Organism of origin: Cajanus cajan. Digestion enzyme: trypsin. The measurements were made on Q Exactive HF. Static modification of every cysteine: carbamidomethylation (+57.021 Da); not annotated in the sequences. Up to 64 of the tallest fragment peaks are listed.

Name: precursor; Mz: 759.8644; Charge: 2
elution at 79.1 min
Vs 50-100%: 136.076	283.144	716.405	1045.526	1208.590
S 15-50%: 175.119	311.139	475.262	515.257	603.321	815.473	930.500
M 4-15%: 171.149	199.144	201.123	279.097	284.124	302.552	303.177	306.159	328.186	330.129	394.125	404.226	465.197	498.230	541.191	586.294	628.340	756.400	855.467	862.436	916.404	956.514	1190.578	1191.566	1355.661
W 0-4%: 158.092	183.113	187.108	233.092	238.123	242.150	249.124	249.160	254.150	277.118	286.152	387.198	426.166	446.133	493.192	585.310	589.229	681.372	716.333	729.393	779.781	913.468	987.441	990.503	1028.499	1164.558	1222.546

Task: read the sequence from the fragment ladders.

Precursor m/z 759.8644, charge 2+, neutral mass 1517.714 Da.

y series, read from the C-terminus, starting from water plus a proton (19.018):
y1 175.119: +156.101 = R
y2 303.177: +128.058 = Q
y3 404.226: +101.049 = T
y4 475.262: +71.036 = A
y5 603.321: +128.059 = Q
y6 716.405: +113.084 = L/I
y7 815.473: +99.068 = V
y8 930.500: +115.027 = D
y9 1045.526: +115.026 = D
y10 1208.590: +163.064 = Y
y11 1355.661: +147.071 = F
MH+ exceeds the last y ion by 163.06, corresponding to Y

Starting from a proton (1.007), the b series reads from the N-terminus:
b2 311.139: +310.132 = a gap that may be F + Y (this step gives no order)
b4 589.229: +278.090 = a gap that may be D + Y, or F + M, or M + M(+15.99) (this step gives no order)
b 916.404: +327.175 = an open gap

Match = YFYDDVLQATQR, mass (calc.) = 1517.715 Da. Telling L from I takes more than these masses.

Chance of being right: 0.99
Annotated peaks: 175.119 (y1+ +R), 303.177 (y2+ +Q), 404.226 (y3+ +T), 475.262 (y4+ +A), 603.321 (y5+ +Q), 716.405 (y6+ +L), 815.473 (y7+ +V), 930.500 (y8+ +D), 1045.526 (y9+ +D), 1208.590 (y10+ +Y), 1355.661 (y11+ +F), 311.139 (b2+ +YF), 589.229 (b4+ +YD), 916.404 (b7+ +DVL), 158.092 (y1-NH3+), 286.152 (y2-NH3+), 387.198 (y3-NH3+), 585.310 (y5-H2O+), 586.294 (y5-NH3+), 913.468 (y8-NH3+), 1028.499 (y9-NH3+), 1190.578 (y10-H2O+), 1191.566 (y10-NH3+), 283.144 (a2+), 242.150 (internal-LQ), 279.097 (internal-YD), 328.186 (internal-DVL), 330.129 (internal-DDV), 394.125 (internal-YDD), 426.166 (internal-FYD), 493.192 (internal-YDDV), 541.191 (internal-FYDD), 136.076 (immonium Y)